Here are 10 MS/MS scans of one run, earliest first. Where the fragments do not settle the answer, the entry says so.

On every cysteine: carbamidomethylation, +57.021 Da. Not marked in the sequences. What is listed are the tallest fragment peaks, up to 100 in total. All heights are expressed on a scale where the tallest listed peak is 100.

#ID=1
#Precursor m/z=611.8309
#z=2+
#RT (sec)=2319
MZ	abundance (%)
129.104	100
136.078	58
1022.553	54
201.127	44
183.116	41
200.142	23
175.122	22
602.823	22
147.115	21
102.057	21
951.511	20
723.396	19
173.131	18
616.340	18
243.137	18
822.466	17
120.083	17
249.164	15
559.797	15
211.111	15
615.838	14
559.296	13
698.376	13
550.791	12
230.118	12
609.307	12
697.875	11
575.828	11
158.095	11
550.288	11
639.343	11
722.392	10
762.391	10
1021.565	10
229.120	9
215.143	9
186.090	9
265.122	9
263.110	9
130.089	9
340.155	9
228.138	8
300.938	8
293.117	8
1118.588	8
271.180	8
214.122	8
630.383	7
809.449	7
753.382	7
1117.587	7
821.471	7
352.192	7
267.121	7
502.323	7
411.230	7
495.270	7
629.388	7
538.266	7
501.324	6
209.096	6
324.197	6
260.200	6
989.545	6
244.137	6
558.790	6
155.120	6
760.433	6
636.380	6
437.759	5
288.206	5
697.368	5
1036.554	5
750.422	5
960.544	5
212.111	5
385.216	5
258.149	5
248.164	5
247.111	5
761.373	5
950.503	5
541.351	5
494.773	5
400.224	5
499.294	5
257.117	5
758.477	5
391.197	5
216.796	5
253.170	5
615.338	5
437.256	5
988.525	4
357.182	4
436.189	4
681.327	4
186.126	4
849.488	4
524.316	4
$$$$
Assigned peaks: 147.115 = y1 +K, 248.164 = y2 +T, 411.230 = y3 +Y, 524.316 = y4 +L, 639.343 = y5 +N[+0.9840], 809.449 = y7 +GI, 129.104 = y1-H2O, 130.089 = y1-NH3, 209.096 = b2-NH3, 681.327 = b7-H2O, 602.823 = parent-H2O^2+, 136.078 = Y immonium
Proposed peptides:
- QPSTGIN[+0.9840]LYTK (prob. 0.85)
Mass error: +18.9 ppm
Share of listed intensity explained: 22%
Bonds covered: 6 of 10
Neutral mass: 1221.647 Da

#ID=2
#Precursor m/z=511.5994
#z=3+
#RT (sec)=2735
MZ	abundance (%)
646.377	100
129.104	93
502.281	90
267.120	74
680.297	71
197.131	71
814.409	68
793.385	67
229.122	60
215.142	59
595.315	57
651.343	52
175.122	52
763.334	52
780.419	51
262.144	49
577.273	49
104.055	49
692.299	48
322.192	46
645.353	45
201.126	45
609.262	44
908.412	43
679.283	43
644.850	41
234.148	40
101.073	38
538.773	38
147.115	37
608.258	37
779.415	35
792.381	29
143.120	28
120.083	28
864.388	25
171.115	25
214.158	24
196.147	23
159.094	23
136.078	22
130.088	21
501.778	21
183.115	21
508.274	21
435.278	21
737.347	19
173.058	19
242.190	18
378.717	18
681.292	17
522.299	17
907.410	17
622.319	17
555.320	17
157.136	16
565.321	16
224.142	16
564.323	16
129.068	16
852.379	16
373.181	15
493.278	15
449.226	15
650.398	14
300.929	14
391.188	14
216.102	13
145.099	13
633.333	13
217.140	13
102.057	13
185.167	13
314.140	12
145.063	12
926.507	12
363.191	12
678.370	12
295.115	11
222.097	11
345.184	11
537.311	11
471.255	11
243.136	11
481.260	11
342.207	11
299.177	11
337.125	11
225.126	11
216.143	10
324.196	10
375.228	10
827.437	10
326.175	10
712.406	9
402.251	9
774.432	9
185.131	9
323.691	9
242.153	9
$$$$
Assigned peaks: 147.115 = y1 +K, 262.144 = y2 +D, 391.188 = y3 +E, 577.273 = y4 +W, 692.299 = y5 +D, 763.334 = y6 +A, 864.388 = y7 +T, 242.190 = b2 +LK, 555.320 = b5 +TPD, 129.104 = y1-H2O, 130.088 = y1-NH3, 373.181 = y3-H2O, 537.311 = b5-H2O, 650.398 = b6-H2O, 102.057 = E immonium, 159.094 = W immonium
Proposed peptides:
- LKTPDLTADWEDK at M+1 (prob. 0.90)
Share of listed intensity explained: 18%
Bonds covered: 9 of 12
Protein match: DNA topoisomerase 3 (topB, A0A2X0QJF9)
Neutral mass: 1531.776 Da (M+1 peak)

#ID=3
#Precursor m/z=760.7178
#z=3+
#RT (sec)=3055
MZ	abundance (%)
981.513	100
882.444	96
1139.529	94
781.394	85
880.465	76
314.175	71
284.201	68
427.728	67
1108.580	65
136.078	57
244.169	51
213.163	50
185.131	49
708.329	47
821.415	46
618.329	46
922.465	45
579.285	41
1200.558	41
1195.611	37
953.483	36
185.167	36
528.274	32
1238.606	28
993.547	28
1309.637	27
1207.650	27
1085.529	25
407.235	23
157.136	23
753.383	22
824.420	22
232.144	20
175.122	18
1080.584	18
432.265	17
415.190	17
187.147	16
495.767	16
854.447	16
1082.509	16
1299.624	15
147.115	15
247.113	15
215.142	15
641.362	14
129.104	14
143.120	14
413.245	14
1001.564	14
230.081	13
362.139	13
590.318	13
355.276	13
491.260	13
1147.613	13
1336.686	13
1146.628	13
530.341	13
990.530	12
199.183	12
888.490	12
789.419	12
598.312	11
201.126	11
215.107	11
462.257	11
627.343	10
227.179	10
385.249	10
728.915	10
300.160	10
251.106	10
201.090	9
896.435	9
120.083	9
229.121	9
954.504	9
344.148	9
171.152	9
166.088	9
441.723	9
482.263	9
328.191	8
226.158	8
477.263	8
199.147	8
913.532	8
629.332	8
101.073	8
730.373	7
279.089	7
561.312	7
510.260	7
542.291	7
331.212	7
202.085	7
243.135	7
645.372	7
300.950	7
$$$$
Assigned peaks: 147.115 = y1 +K, 244.169 = y2 +P, 407.235 = y3 +Y, 579.285 = y5 +GD, 708.329 = y6 +E, 821.415 = y7 +I, 922.465 = y8 +T, 1085.529 = y9 +Y, 1200.558 = y10 +D, 1299.624 = y11 +V, 215.142 = b2 +TI, 882.444 = b8, 441.723 = b8^2+, 981.513 = b9 +V, 491.260 = b9^2+, 1080.584 = b10 +V, 1195.611 = b11 +D, 598.312 = b11^2+, 730.373 = b13^2+ +YT, 129.104 = y1-H2O, 226.158 = y2-H2O, 187.147 = a2, 854.447 = a8, 300.160 = IEG internal, 314.175 = VVD internal, 415.190 = IEGD internal, 136.078 = Y immonium
Proposed peptides:
- TIRDEN[-17.0265]GIVVDYTIEGDYPK (prob. 0.65)
Neutral mass: 2279.132 Da

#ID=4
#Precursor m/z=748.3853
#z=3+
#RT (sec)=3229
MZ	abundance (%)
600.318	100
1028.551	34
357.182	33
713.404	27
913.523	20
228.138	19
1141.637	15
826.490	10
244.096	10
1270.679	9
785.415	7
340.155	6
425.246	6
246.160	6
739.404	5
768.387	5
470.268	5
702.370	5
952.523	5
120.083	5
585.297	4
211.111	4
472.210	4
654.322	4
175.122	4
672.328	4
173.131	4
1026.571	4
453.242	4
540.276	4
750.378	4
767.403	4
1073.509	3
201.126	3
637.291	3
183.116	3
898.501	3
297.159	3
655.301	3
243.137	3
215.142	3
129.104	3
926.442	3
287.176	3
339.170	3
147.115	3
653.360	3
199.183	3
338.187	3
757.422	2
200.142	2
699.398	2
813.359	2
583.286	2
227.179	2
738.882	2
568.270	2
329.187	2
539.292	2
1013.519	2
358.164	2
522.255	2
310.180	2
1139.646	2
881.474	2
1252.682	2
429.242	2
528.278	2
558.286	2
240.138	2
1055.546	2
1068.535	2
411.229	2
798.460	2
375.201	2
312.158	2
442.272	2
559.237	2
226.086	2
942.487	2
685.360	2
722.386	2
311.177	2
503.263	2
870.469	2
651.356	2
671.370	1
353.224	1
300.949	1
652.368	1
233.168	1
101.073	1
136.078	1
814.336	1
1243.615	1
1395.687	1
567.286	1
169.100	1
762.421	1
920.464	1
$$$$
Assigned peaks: 147.115 = y1 +K, 310.180 = y2 +Y, 813.359 = y6, 926.442 = y7 +L, 1073.509 = y8 +F, 1243.615 = y10 +GL, 702.370 = b7, 870.469 = b9 +PA, 1055.546 = b11 +QG, 528.278 = b11^2+, 129.104 = y1-H2O, 211.111 = y3-H2O^2+, 297.159 = b3-NH3, 585.297 = b6-H2O, 101.073 = Q immonium, 120.083 = F immonium, 136.078 = Y immonium
Proposed peptides:
- KNAGMTVPAQGLFLDCVEYK at M+2 (prob. 0.90)
Share of listed intensity explained: 9%
Bonds covered: 9 of 19
Protein match: tRNA pseudouridine synthase A (truA, A0A1D2L4Q8)
Neutral mass: 2242.134 Da (M+2 peak)

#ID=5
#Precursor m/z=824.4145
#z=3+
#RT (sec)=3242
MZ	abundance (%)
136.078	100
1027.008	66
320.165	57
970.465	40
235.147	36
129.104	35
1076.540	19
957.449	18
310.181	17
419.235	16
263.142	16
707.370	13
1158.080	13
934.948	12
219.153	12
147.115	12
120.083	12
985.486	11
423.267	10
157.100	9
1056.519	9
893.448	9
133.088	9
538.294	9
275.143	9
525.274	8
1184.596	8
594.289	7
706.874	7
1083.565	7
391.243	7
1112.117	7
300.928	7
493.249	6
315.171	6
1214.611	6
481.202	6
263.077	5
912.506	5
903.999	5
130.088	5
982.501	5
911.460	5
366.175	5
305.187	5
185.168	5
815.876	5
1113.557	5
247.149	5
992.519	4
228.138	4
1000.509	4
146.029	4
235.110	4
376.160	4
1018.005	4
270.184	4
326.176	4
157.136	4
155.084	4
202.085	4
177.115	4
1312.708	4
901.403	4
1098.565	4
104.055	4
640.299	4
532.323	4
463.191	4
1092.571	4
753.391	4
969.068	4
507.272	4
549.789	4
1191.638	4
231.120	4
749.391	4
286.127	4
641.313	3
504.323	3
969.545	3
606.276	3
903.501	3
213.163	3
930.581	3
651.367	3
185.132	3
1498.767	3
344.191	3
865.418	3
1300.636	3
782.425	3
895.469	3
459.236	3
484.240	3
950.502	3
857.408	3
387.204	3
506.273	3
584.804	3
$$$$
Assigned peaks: 147.115 = y1 +K, 310.181 = y2 +Y, 423.267 = y3 +L, 538.294 = y4 +D, 782.425 = y6 +MI, 911.460 = y7 +E, 982.501 = y8 +A, 1083.565 = y9 +T, 1184.596 = y10 +T, 1312.708 = y11 +K, 1498.767 = y13 +GE, 934.948 = y17^2+, 970.465 = y18^2+ +A, 1027.008 = y19^2+ +L, 1076.540 = y20^2+ +V, 1158.080 = y21^2+ +Y, 157.100 = b2 +GV, 320.165 = b3 +Y, 419.235 = b4 +V, 532.323 = b5 +L, 130.088 = y1-NH3, 893.448 = y7-H2O, 1018.005 = y19-H2O^2+, 129.104 = a2, 391.243 = a4, 504.323 = a5, 157.136 = LA-CO internal, 185.132 = LA internal, 185.168 = VL-CO internal, 213.163 = VL internal, 235.147 = VY-CO internal, 263.142 = VY internal, 315.171 = GEK internal, 104.055 = M immonium, 136.078 = Y immonium
Proposed peptides:
- GVYVLAD[-18.0106]SGEGEKTTAEMIDLYK (prob. 0.45)
- GVYVLADS[-18.0106]GEGEKTTAEMIDLYK (prob. 0.25)
- GVYVLADSGE[-18.0106]GEKTTAEMIDLYK (prob. 0.20)
Protein match: Enolase (eno, A0A1D2K5L8)
Neutral mass: 2470.222 Da

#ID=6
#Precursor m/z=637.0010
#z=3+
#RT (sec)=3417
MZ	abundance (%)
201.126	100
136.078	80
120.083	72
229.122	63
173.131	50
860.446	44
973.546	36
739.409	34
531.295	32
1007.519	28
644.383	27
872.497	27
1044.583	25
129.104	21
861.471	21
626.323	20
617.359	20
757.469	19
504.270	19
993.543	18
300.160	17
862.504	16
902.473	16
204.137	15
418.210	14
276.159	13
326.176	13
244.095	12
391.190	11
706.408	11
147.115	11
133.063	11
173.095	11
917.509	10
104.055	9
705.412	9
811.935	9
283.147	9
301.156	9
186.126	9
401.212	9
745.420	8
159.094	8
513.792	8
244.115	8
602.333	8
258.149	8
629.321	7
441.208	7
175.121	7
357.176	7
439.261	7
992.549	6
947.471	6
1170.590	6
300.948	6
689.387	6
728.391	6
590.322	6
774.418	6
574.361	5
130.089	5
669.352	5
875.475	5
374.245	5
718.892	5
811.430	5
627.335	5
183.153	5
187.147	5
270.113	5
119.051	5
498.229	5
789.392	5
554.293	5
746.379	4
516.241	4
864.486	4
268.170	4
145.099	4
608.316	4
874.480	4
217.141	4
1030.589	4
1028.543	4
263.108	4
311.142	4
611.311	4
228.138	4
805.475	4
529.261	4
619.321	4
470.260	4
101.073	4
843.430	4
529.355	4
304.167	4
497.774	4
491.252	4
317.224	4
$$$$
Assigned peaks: 147.115 = y1 +K, 276.159 = y2 +E, 391.190 = y3 +D, 504.270 = y4 +L, 617.359 = y5 +L, 745.420 = y6 +Q, 860.446 = y7 +N[+0.9840], 1007.519 = y8 +F, 1170.590 = y9 +Y, 186.126 = b2 +GK, 301.156 = b3 +D, 626.323 = b6 +PLD, 739.409 = b7 +I, 902.473 = b8 +Y, 129.104 = y1-H2O, 130.089 = y1-NH3, 258.149 = y2-H2O, 728.391 = y6-NH3, 283.147 = b3-H2O, 608.316 = b6-H2O, 874.480 = a8, 326.176 = DPL internal, 439.261 = PLDI internal, 101.073 = Q immonium, 120.083 = F immonium, 136.078 = Y immonium
Proposed peptides:
- GKDPLDIYFN[+0.9840]QLLDEK (prob. 0.98)
Mass error: +15.4 ppm
Share of listed intensity explained: 37%
Bonds covered: 12 of 15
Neutral mass: 1907.981 Da

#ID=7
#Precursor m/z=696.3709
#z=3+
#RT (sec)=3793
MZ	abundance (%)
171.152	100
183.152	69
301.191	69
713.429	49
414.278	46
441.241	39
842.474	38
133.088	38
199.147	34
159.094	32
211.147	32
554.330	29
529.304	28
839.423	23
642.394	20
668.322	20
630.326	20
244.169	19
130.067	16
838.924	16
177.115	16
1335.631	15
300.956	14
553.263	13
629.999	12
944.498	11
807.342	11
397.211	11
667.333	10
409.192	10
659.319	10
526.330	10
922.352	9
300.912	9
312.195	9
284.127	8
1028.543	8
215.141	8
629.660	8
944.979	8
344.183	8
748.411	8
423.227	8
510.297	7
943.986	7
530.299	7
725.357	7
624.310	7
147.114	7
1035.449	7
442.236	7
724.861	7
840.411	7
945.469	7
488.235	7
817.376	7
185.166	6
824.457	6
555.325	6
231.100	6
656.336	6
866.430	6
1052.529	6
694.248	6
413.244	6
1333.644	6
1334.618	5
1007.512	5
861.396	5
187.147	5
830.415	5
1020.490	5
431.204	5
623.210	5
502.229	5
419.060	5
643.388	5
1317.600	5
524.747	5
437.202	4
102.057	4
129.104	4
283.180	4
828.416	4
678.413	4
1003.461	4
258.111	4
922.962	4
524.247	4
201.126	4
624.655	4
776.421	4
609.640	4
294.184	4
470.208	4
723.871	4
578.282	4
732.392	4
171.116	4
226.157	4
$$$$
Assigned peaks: none
Proposed peptides: unknown
Neutral mass: 2086.091 Da

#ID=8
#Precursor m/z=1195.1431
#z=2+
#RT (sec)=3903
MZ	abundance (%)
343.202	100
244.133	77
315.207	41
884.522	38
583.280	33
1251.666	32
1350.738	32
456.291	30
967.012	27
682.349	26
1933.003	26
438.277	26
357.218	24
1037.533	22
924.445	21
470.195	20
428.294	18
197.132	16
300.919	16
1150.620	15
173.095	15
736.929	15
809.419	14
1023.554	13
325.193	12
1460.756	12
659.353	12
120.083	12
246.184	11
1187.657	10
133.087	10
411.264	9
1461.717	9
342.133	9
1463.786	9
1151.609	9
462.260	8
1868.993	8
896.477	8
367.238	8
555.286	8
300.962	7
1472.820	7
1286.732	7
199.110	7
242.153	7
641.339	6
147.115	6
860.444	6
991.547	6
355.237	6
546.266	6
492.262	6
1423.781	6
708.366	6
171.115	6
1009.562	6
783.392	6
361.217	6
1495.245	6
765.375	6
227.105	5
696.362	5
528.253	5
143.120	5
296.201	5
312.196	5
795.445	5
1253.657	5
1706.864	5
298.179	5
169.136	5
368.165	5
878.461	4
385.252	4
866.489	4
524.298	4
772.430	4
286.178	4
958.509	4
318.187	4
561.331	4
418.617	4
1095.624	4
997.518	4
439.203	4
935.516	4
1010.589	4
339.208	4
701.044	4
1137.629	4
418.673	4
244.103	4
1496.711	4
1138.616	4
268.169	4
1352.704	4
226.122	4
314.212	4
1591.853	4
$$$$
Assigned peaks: 147.115 = y1 +K, 246.184 = y2 +V, 361.217 = y3 +D, 462.260 = y4 +T, 561.331 = y5 +V, 708.366 = y6 +M[+15.9949], 809.419 = y7 +T, 924.445 = y8 +D, 1037.533 = y9 +I, 1150.620 = y10 +L, 1251.666 = y11 +T, 1350.738 = y12 +V, 1933.003 = y17, 967.012 = y17^2+, 1023.554 = y18^2+ +L, 173.095 = b2 +TA, 244.133 = b3 +A, 343.202 = b4 +V, 456.291 = b5 +L, 1137.629 = b11, 860.444 = y8-CH4SO, 1286.732 = y12-CH4SO, 958.509 = y17-NH3^2+, 991.547 = y18-CH4SO^2+, 226.122 = b3-H2O, 325.193 = b4-H2O, 438.277 = b5-H2O, 315.207 = a4, 428.294 = a5, 143.120 = AV-CO internal, 171.115 = AV internal, 199.110 = PE-CO internal, 227.105 = PE internal, 242.153 = QI internal, 296.201 = IVT-H2O internal, 314.212 = IVT internal, 342.133 = PED internal, 355.237 = AAVL internal, 470.195 = PEDQ internal, 583.280 = PEDQI internal, 682.349 = PEDQIV internal
Proposed peptides:
- TAAVLPEDQIVTLIDTM[+15.9949]VTDVK at M+1 (prob. 0.90)
Share of listed intensity explained: 63%
Bonds covered: 16 of 21
Protein match: DUF1129 domain-containing protein (BTBSAS_60091, A0A1D2JYV6)
Neutral mass: 2388.272 Da (M+1 peak)

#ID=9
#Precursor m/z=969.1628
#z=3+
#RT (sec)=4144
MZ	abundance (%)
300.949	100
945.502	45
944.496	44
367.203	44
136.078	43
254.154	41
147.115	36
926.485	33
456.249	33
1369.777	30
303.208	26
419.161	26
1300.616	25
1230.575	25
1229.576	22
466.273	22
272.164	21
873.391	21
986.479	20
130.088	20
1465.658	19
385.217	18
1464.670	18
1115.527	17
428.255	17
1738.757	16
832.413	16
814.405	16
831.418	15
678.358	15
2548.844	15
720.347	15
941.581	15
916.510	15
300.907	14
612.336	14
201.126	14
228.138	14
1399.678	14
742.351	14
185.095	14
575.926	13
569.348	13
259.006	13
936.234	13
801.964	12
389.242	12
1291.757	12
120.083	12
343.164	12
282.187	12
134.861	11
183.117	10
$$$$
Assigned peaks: 147.115 = y1 +K, 303.208 = y3 +GV, 466.273 = y4 +Y, 742.351 = y6 +M[+15.9949]E, 873.391 = y7 +M, 986.479 = y8 +L, 1115.527 = y9 +E, 1229.576 = y10 +N, 1300.616 = y11 +A, 832.413 = y14^2+ +SIY, 201.126 = b2 +IS, 428.255 = b4 +VQ, 831.418 = b9, 944.496 = b10 +I, 130.088 = y1-NH3, 678.358 = y6-CH4SO, 1399.678 = y12-CH4SO, 1230.575 = y23-NH3^2+, 183.117 = b2-H2O, 282.187 = b3-H2O, 926.485 = b10-H2O, 916.510 = a10, 136.078 = Y immonium, 945.502 = b10 isotope
Proposed peptides:
- ISVQGTGMGIPSISIYANELMM[+15.9949]EYGVK at M+1 (prob. 0.95)
Share of listed intensity explained: 47%
Bonds covered: 14 of 26
Protein match: Purine nucleoside phosphorylase DeoD-type (deoD, A0A1D2K8X1)
Neutral mass: 2904.467 Da (M+1 peak)

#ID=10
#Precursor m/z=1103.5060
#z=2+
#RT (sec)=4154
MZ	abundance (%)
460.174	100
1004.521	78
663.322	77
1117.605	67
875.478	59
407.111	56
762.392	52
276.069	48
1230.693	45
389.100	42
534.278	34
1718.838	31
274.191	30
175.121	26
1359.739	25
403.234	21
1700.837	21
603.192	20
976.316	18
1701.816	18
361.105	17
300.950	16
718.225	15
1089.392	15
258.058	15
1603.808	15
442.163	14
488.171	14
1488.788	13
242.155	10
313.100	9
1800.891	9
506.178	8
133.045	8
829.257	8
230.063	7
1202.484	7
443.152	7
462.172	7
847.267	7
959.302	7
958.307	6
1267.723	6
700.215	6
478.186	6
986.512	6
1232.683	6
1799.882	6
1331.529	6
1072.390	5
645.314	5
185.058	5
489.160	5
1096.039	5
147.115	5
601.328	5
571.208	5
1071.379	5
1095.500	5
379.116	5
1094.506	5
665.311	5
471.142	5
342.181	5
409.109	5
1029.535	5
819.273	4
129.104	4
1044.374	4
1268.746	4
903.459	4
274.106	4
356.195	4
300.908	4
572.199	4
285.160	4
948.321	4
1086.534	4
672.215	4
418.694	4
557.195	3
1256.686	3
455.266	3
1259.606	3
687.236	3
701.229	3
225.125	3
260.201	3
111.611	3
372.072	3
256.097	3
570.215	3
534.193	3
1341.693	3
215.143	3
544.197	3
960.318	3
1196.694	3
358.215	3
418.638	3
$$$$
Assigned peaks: 175.121 = y1 +R, 274.191 = y2 +V, 403.234 = y3 +E, 534.278 = y4 +M, 663.322 = y5 +E, 762.392 = y6 +V, 875.478 = y7 +L, 1004.521 = y8 +E, 1117.605 = y9 +L, 1230.693 = y10 +L, 1359.739 = y11 +E, 1488.788 = y12 +E, 1603.808 = y13 +D, 1700.837 = y14 +D[-18.0106], 1799.882 = y15 +V, 276.069 = b2 +CD, 407.111 = b3 +M, 506.178 = b4 +V, 603.192 = b5 +D[-18.0106], 718.225 = b6 +D, 847.267 = b7 +E, 976.316 = b8 +E, 1089.392 = b9 +L, 1202.484 = b10 +L, 1331.529 = b11 +E, 645.314 = y5-H2O, 986.512 = y8-H2O, 258.058 = b2-H2O, 389.100 = b3-H2O, 488.171 = b4-H2O, 700.215 = b6-H2O, 829.257 = b7-H2O, 958.307 = b8-H2O, 133.045 = a1, 379.116 = a3, 478.186 = a4, 819.273 = a7, 948.321 = a8, 1094.506 = parent-H2O^2+, 471.142 = D[-18.0106]DEE internal, 959.302 = b8-H2O isotope, 1800.891 = y15 isotope
Proposed peptides:
- CDMVD[-18.0106]DEELLELVEMEVR (prob. 0.35)
- CD[-18.0106]MVDDEELLELVEMEVR (prob. 0.30)
Neutral mass: 2204.997 Da

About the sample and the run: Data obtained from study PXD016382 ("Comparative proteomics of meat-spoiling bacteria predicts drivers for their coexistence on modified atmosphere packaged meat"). Conditions of this sample: material: bacterial cells; medium: meat simulation medium; time: exponential growth phase. Digestion enzyme: trypsin. Spectra from Q Exactive HF-X, fragmentation method HCD.